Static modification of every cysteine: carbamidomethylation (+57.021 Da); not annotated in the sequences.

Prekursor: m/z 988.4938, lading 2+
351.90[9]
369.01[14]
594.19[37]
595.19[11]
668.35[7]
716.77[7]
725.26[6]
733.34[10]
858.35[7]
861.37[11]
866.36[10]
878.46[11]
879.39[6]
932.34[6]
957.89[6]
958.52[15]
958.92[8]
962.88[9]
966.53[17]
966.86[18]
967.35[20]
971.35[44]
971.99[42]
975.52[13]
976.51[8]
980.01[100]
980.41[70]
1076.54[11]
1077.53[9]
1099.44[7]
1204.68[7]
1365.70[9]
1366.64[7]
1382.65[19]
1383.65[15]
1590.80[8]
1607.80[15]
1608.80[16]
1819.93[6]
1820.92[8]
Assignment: VQQGNNNQTNQRPQPPR [high, 90%]
Modifications: none | Molecular formula: C79H130N32O28 | Precursor mass error: -0.1 ppm | Intensity explained: 56% | Bonds covered: 5 of 16
What each peak is: 369.01 [y(3)], 594.19 [y(5)], 595.19 [y(5) iso1], 668.35 [y(11)^2], 725.26 [y(12)^2], 733.34 [y(6)-NH3], 861.37 [y(7)-NH3], 866.36 [b(8)-NH3], 878.46 [y(7)], 879.39 [y(7) iso1], 966.53 [b(9)-H2O], 967.35 [b(9)-NH3], 975.52 [y(8)-NH3], 976.51 [y(8)-NH3 iso1], 980.41 [p-NH3^2], 1076.54 [y(9)-NH3], 1077.53 [y(9)-NH3 iso1], 1204.68 [y(10)-NH3], 1365.70 [b(12)-NH3], 1366.64 [b(12)-NH3 iso1], 1382.65 [b(12)], 1383.65 [b(12) iso1], 1590.80 [b(14)-NH3], 1607.80 [b(14)], 1608.80 [b(14) iso1]

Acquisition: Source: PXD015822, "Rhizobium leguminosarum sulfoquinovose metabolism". Sample source (organism): Rhizobium cf. leguminosarum. For digestion, trypsin was used. Fragmentation was carried out by CID, with LTQ Orbitrap Elite as the instrument. Fragment m/z values are accurate only to about 0.5.